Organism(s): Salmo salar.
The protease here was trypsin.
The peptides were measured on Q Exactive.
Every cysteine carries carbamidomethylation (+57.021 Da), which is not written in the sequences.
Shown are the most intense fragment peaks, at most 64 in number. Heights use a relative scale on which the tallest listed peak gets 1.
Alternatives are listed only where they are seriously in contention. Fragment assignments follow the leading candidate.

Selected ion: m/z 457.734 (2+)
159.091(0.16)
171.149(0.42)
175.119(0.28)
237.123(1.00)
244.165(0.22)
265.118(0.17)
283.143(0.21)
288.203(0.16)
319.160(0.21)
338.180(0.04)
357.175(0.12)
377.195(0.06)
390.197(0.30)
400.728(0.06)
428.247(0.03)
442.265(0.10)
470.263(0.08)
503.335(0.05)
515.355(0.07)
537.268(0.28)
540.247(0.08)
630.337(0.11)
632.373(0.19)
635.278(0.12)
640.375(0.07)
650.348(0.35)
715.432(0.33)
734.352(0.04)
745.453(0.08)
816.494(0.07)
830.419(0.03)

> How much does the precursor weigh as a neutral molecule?
That works out to 913.453 Da: (m/z − 1.00728) × 2.

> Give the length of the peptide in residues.
8 residues in total.

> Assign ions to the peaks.
y3 +GDK 319.160
y4 +A 390.197
y5 +F 537.268
y6 +L 650.348
b2 +TY 265.118
a2 237.123

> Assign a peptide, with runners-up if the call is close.
TYLFAGDK, probability 0.99

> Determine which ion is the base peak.
The ion at m/z 237.123 is a2, corresponding to the first 2 residues (TY), charge 1+, minus CO.

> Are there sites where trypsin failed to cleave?
No missed cleavages.

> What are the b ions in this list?
b2.

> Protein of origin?
72 kDa type IV collagenase (LOC106562416, A0A1S3KVU5), residues 578 to 585; number of other genes with the same peptide: 1.